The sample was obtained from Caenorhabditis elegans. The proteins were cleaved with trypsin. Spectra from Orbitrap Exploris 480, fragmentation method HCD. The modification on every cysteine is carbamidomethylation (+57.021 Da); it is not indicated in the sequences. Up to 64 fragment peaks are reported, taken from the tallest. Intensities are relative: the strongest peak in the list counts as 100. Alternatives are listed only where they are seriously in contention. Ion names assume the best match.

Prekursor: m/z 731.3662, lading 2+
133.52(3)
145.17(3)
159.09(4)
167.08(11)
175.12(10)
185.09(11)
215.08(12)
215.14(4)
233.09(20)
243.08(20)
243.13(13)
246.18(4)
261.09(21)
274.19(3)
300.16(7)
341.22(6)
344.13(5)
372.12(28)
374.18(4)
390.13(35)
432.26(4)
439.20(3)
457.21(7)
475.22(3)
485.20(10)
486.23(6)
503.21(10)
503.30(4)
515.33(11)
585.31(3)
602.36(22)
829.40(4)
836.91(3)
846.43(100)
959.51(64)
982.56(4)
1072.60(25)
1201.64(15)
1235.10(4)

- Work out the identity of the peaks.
  175.12 [y_1 +R]; 274.19 [y_2 +V]; 515.33 [y_5 +GAL]; 602.36 [y_6 +S]; 846.43 [y_8 +DE]; 959.51 [y_9 +I]; 1072.60 [y_10 +L]; 1201.64 [y_11 +E]; 261.09 [b_2 +EM]; 390.13 [b_3 +E]; 503.21 [b_4 +L]; 829.40 [y_8-NH3]; 243.08 [b_2-H2O]; 372.12 [b_3-H2O]; 485.20 [b_4-H2O]; 233.09 [a_2]; 475.22 [a_4]; 215.14 [int(EL-CO)]; 243.13 [int(EL)]; 341.22 [int(GALV)]; 374.18 [int(MEL)]

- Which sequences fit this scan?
  * EMELIDESGALVR: confident, 99%

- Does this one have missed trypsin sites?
  No, none.

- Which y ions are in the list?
  y1, y2, y5, y6, y8, y9, y10 and y11.

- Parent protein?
  Probable replication factor A 73 kDa subunit (rpa-1, Q19537), residues 382 to 394.